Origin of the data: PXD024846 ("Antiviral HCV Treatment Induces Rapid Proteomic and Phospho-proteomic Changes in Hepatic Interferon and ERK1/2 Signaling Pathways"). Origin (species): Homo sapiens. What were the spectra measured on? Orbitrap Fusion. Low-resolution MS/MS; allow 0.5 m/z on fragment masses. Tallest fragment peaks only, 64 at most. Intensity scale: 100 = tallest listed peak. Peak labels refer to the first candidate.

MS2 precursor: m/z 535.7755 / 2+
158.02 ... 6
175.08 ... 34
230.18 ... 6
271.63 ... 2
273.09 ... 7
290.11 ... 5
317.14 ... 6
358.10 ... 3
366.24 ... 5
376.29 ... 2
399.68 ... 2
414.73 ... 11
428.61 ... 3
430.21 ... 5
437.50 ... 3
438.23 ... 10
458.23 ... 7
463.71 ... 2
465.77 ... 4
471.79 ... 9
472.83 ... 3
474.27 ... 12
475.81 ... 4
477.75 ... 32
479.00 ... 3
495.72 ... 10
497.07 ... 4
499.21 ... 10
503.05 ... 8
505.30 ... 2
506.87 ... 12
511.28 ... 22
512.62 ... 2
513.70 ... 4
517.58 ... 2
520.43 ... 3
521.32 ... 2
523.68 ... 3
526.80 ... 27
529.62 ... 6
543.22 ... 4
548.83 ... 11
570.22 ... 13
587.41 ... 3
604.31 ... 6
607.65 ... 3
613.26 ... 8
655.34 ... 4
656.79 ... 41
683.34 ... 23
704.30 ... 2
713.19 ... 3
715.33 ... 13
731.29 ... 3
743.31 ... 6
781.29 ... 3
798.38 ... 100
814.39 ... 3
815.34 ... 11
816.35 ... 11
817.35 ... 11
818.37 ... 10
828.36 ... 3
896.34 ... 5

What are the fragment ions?
  175.08 y1+
  290.11 y2+
  474.27 y4+
  317.14 b1+
  430.21 b2+
  781.29 b5+
  896.34 b6+
  158.02 y1-NH3+
  273.09 y2-NH3+
  543.22 y5-H3PO4+
  499.21 b3-H3PO4+
  570.22 b4-H3PO4+
  683.34 b5-H3PO4+
  798.38 b6-H3PO4+
  526.80 precursor-H2O++

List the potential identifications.
(tmt)-SLS(ph)AIDR (95%)